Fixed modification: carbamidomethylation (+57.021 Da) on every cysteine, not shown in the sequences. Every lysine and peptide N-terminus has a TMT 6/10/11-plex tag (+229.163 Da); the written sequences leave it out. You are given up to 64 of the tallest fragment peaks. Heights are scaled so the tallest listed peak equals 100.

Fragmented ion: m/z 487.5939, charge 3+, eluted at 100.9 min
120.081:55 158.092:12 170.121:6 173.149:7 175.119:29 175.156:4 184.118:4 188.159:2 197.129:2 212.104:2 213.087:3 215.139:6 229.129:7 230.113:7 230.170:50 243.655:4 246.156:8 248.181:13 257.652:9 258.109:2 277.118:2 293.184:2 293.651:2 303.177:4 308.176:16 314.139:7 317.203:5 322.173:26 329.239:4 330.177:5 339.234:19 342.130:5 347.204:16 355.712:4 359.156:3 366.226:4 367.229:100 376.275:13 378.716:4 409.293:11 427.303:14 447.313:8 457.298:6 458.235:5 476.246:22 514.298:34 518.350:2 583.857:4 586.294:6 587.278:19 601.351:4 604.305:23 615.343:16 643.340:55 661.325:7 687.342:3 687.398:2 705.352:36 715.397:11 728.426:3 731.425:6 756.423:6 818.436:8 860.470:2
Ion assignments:
* 175.119 = y1
* 246.156 = y2
* 347.204 = y3
* 476.246 = y4
* 604.305 = y5
* 705.352 = y6
* 818.436 = y7
* 367.229 = b1
* 184.118 = b1(2+)
* 514.298 = b2
* 257.652 = b2(2+)
* 643.340 = b3
* 322.173 = b3(2+)
* 756.423 = b4
* 378.716 = b4(2+)
* 158.092 = y1-17
* 229.129 = y2-17
* 330.177 = y3-17
* 458.235 = y4-18
* 230.113 = y4-17(2+)
* 586.294 = y5-18
* 587.278 = y5-17
* 293.651 = y5-18(2+)
* 687.342 = y6-18
* 339.234 = a1
* 615.343 = a3
* 728.426 = a4
* 197.129 = IT-18 internal
* 215.139 = IT internal
* 258.109 = QE internal
* 277.118 = FE internal
* 359.156 = TQE internal
* 120.081 = F immonium
* 230.170 = tag ion
Ranked matches:
* HFEITQETAR - 0.99
Precursor mass error: -1.6 ppm
Intensity explained: 77%
Bond coverage: 9 of 9
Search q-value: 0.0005
Protein match: GEM-interacting protein (GMIP, Q9P107)
Position in protein: 933-942
Species: Homo sapiens

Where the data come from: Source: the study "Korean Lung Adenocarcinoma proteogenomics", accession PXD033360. Origin (species): Homo sapiens. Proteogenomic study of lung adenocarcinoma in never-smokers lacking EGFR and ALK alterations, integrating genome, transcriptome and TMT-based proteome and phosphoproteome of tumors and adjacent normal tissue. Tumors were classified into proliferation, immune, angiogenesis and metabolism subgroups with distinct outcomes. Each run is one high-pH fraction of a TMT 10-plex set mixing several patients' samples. The sample: material: lung tissue; clinical group: never-smoker lung adenocarcinoma without EGFR or ALK alteration; extract: tryptic peptides, high-pH reversed-phase fraction, global proteome; fraction: 7. Peptides were produced with trypsin as the protease. Run on Q Exactive, fragmented with HCD.